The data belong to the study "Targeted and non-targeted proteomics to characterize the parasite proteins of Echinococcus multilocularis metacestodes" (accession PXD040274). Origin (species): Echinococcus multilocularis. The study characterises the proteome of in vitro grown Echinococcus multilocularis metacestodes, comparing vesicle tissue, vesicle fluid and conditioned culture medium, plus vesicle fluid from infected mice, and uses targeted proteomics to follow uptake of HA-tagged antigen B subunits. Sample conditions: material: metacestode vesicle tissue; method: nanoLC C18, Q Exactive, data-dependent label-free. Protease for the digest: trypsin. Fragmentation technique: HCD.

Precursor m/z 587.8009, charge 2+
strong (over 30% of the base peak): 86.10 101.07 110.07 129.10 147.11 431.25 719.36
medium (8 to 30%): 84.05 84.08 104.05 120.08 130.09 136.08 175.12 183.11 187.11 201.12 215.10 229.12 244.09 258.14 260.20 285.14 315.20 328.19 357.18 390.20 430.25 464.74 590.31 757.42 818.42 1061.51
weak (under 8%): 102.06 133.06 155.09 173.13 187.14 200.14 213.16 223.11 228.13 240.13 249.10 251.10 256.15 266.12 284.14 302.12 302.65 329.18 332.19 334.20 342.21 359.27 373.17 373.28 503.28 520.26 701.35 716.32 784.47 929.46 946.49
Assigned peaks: Imm-L/I (86.10) | y1-18 (129.10) | Imm-Q (101.07) | y1 (147.11) | y6 (719.36) | b2 (229.12) | Imm-K-17 (84.08) | y5 (590.31) | y7 (818.42) | a2 (201.12) | b3 (357.18) | Imm-E-18 (84.05) | y3 (390.20) | y1-17 (130.09) | y8-18(2+) (464.74) | y9 (1061.51) | y2-18 (258.14) | Imm-E (102.06) | y6-18 (701.35) | y3-17 (373.17) | y8-17 (929.46) | y4 (503.28) | a3 (329.18)
Candidate: IDQVESLNEK
Confidence in the match: 99%
Modified residues: none; Elemental formula: C49H83N13O20; Monoisotopic mass: 1173.5877 Da; Precursor error: -0.4 ppm; Matched intensity: 52%; Bond coverage: 8 of 9; From protein: Tropomyosin (EmuJ_000943600, A0A068YHD3); Protein's organism: Echinococcus multilocularis; Measured neutral mass: 1173.587 Da